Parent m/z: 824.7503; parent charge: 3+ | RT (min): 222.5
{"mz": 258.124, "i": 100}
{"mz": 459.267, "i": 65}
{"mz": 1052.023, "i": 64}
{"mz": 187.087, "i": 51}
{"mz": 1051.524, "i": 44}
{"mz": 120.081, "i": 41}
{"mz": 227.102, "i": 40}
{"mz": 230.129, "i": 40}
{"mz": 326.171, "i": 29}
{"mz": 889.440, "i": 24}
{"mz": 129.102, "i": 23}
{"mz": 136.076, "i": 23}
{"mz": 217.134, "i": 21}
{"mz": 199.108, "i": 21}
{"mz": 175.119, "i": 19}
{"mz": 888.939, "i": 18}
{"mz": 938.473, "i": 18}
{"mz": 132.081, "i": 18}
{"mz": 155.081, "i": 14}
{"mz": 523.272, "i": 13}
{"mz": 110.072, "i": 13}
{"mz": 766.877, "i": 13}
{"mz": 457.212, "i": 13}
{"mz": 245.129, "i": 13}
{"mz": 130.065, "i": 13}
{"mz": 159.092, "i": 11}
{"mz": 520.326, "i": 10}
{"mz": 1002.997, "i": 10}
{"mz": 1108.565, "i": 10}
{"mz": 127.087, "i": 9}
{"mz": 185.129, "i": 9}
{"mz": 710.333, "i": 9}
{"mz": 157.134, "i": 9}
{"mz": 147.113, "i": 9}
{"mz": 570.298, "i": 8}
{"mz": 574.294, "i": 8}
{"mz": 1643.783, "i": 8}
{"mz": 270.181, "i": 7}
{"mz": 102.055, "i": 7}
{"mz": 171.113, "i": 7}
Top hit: AWLPEVMILVC(cam)DRVSEDGINR
Confidence: near certain
Monoisotopic mass: 2471.2301 Da | Mass error: -0.4 ppm | Matched intensity: 66% | Bonds covered: 12 of 20 | Taxon: Homo sapiens | Order not shown by the fragments: A1-W2, M7-I8, V10-D12, V14-E16, G18-N20
Fragment matches:
{"mz": 258.124, "i": 100} [b2]
{"mz": 459.267, "i": 65} [y4]
{"mz": 1052.023, "i": 64} [y18^2+ isotope]
{"mz": 187.087, "i": 51} [unassigned]
{"mz": 1051.524, "i": 44} [y18^2+]
{"mz": 120.081, "i": 41} [unassigned]
{"mz": 227.102, "i": 40} [PE internal]
{"mz": 230.129, "i": 40} [a2]
{"mz": 326.171, "i": 29} [PEV internal]
{"mz": 889.440, "i": 24} [y8]
{"mz": 129.102, "i": 23} [unassigned]
{"mz": 136.076, "i": 23} [unassigned]
{"mz": 217.134, "i": 21} [unassigned]
{"mz": 199.108, "i": 21} [PE-CO internal]
{"mz": 175.119, "i": 19} [y1]
{"mz": 888.939, "i": 18} [y15^2+]
{"mz": 938.473, "i": 18} [y16^2+]
{"mz": 132.081, "i": 18} [unassigned]
{"mz": 155.081, "i": 14} [unassigned]
{"mz": 523.272, "i": 13} [y9^2+]
{"mz": 110.072, "i": 13} [unassigned]
{"mz": 766.877, "i": 13} [y13^2+]
{"mz": 457.212, "i": 13} [PEVM internal]
{"mz": 245.129, "i": 13} [unassigned]
{"mz": 130.065, "i": 13} [unassigned]
{"mz": 159.092, "i": 11} [imm(W)]
{"mz": 520.326, "i": 10} [unassigned]
{"mz": 1002.997, "i": 10} [y17^2+]
{"mz": 1108.565, "i": 10} [unassigned]
{"mz": 127.087, "i": 9} [unassigned]
{"mz": 185.129, "i": 9} [unassigned]
{"mz": 710.333, "i": 9} [y12^2+]
{"mz": 157.134, "i": 9} [unassigned]
{"mz": 147.113, "i": 9} [unassigned]
{"mz": 570.298, "i": 8} [PEVMI internal]
{"mz": 574.294, "i": 8} [y5]
{"mz": 1643.783, "i": 8} [unassigned]
{"mz": 270.181, "i": 7} [unassigned]
{"mz": 102.055, "i": 7} [imm(E)]
{"mz": 171.113, "i": 7} [GI internal]

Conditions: In terms of species, the sample is from Homo sapiens. Experimental condition: strain: ZR-75-1; material: cultured breast cancer cells; health: breast carcinoma cell line; method: label-free LC-MS/MS, Q Exactive. The digesting enzyme was trypsin. Fragmentation was carried out by HCD.